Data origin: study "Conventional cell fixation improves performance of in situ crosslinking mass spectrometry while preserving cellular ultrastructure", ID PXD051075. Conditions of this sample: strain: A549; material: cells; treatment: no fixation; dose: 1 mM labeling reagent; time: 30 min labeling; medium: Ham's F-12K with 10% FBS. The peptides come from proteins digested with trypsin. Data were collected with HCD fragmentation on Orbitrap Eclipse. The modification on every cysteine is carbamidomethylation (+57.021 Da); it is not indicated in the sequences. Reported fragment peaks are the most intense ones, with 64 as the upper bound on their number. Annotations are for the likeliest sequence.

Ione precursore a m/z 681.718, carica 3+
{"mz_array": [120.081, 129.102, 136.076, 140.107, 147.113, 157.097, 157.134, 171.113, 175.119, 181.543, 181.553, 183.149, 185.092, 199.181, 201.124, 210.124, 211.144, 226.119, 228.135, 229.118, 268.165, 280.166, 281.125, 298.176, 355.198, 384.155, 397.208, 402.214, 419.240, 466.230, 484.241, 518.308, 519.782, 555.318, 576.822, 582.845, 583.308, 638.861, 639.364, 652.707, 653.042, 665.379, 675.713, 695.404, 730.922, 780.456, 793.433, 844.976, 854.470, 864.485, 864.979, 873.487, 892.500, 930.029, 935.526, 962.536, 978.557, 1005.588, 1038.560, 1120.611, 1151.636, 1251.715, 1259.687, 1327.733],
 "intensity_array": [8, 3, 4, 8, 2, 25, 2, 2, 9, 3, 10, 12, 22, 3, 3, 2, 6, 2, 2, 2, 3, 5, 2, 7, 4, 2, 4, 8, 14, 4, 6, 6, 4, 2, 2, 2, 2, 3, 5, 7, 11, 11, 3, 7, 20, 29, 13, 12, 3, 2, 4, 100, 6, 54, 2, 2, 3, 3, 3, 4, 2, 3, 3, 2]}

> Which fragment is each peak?
| m/z | ion |
|---|---|
| 175.119 | y1 |
| 419.240 | y3 |
| 210.124 | y3 2+ |
| 518.308 | y4 |
| 665.379 | y5 |
| 793.433 | y6 |
| 892.500 | y7 |
| 1005.588 | y8 |
| 1120.611 | y9 |
| 638.861 | y10 2+ |
| 695.404 | y11 2+ |
| 730.922 | y12 2+ |
| 780.456 | y13 2+ |
| 844.976 | y14 2+ |
| 873.487 | y15 2+ |
| 930.029 | y16 2+ |
| 978.557 | y17 2+ |
| 652.707 | y17 3+ |
| 185.092 | b2 |
| 298.176 | b3 |
| 355.198 | b4 |
| 484.241 | b5 |
| 583.308 | b6 |
| 1038.560 | b10 |
| 519.782 | b10 2+ |
| 1151.636 | b11 |
| 402.214 | y3-NH3 |
| 1259.687 | y10-NH3 |
| 864.485 | y15-H2O 2+ |
| 864.979 | y15-NH3 2+ |
| 280.166 | b3-H2O |
| 466.230 | b5-H2O |
| 157.097 | a2 |
| 555.318 | a6 |
| 675.713 | precursor-H2O 3+ |
| 171.113 | int. LG |
| 183.149 | int. PL-CO |
| 201.124 | int. EV-CO |
| 211.144 | int. PL |
| 228.135 | int. VQ |
| 229.118 | int. EV |
| 268.165 | int. PLG |
| 397.208 | int. PLGE |
| 120.081 | F immonium |
| 639.364 | y10 2+ 13C |
| 653.042 | y17 3+ 13C |

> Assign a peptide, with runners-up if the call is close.
- SPLGEVAIRDIVQFVPFR [almost certain, 99%]